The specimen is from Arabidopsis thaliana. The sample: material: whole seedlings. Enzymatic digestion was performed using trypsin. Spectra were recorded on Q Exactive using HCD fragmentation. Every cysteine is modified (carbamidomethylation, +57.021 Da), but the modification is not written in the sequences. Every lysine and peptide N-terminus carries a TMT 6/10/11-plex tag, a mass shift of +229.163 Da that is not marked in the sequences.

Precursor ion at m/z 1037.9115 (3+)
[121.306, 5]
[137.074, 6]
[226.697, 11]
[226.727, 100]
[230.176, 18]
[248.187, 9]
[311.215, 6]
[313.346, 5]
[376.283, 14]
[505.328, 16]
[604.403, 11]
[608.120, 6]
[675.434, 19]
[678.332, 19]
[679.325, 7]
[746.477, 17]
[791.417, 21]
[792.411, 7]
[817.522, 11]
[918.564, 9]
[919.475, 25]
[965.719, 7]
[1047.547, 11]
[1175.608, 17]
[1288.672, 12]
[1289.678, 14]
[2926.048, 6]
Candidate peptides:
1. EGMMLQQQLPLGAGLDGPQTAAAVEK	99%
Mods: only the fixed ones
Chemical formula: C129[13C]8H229N33[15N]2O42S2
Cleavages seen: 13 of 25
Neutral mass: 3110.713 Da
Stretches of unproven order: E1-M4, P10-Q19
Matched peaks:
ion	m/z
whole tag	230.176
y(1)	376.283
y(2)	505.328
y(3)	604.403
y(4)	675.434
b(4)	678.332
b(4) M+1	679.325
y(5)	746.477
b(5)	791.417
b(5) M+1	792.411
y(6)	817.522
y(7)	918.564
b(6)	919.475
b(7)	1047.547
b(8)	1175.608
b(9)	1288.672
b(9) M+1	1289.678